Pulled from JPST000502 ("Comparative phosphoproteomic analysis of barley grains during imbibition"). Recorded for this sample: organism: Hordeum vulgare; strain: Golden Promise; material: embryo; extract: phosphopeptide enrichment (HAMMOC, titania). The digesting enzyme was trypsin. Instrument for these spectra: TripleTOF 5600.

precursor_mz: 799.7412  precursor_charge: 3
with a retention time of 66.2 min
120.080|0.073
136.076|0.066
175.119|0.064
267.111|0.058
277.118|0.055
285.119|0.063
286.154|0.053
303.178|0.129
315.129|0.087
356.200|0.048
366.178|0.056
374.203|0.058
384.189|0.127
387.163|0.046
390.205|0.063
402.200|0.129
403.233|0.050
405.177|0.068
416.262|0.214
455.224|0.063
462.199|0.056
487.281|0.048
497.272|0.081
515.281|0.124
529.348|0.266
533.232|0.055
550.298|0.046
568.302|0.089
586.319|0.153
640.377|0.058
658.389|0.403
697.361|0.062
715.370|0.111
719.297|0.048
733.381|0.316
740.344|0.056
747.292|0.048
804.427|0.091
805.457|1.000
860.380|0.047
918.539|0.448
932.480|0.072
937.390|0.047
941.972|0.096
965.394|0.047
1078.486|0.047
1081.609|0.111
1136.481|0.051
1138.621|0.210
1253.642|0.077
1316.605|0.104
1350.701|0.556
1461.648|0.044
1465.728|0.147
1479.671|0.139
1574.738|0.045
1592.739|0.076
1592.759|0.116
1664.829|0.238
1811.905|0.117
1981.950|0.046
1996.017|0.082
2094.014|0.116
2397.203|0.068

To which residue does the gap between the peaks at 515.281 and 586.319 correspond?
gap=71.038; residue=alanine (A); residue mass=71.037

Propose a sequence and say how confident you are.
GGSTVIAFAQDPDGYLFELIQR (confident)

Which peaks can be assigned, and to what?
175.119 = y1; 303.178 = y2; 416.262 = y3; 529.348 = y4; 658.389 = y5; 805.457 = y6; 403.233 = y6^2; 918.539 = y7; 1081.609 = y8; 1138.621 = y9; 1253.642 = y10; 1350.701 = y11; 1465.728 = y12; 1664.829 = y14; 1811.905 = y15; 941.972 = y16^2; 1996.017 = y17; 402.200 = b5; 515.281 = b6; 586.319 = b7; 733.381 = b8; 804.427 = b9; 932.480 = b10; 1316.605 = b14; 1479.671 = b15; 1592.759 = b16; 1981.950 = b19; 286.154 = y2-NH3; 640.377 = y5-H2O; 285.119 = b4-H2O; 384.189 = b5-H2O; 497.272 = b6-H2O; 568.302 = b7-H2O; 715.370 = b8-H2O; 1461.648 = b15-H2O; 1574.738 = b16-H2O; 374.203 = a5; 2397.203 = precursor; 277.118 = int(FE); 315.129 = int(AQD); 390.205 = int(LFE); 462.199 = int(FAQD); 120.080 = immonium F; 136.076 = immonium Y